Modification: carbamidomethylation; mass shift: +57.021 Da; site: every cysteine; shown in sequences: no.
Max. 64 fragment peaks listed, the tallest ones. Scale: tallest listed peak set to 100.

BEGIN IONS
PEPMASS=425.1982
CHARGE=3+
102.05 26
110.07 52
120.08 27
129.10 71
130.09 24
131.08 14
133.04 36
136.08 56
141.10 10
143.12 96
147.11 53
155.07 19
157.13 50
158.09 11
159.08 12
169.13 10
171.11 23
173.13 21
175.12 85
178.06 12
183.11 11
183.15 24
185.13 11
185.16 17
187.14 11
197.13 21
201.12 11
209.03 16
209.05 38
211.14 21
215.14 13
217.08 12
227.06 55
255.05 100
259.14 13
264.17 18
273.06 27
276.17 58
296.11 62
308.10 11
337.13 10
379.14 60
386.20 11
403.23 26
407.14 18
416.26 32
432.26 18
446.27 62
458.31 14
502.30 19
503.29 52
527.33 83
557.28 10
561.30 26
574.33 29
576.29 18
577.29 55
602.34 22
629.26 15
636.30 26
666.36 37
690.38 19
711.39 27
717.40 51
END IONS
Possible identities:
1) CCLEHAASVAR (0.99)
Modified residues: only the fixed ones
Molecular formula: C50H84N18O17S2
Calculated mass: 1272.5703 Da
Share of listed intensity explained: 17%
Bonds covered: 6 of 10
Precursor neutral mass: 1272.573 Da
Fragment assignments:
ion	m/z
y1+	175.12
imm(H)	110.07
y5+	503.29
a1+	133.04
y6+	574.33
y7+	711.39
imm(E)	102.05
y4+	432.26
y1-NH3+	158.09
y10++	557.28

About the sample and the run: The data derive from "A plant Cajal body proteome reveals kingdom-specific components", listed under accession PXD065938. Species sampled: Nicotiana benthamiana. The protein sample was treated with trypsin for digestion. Processing: isotope clusters collapsed and converted to charge 1; other peaks left as measured.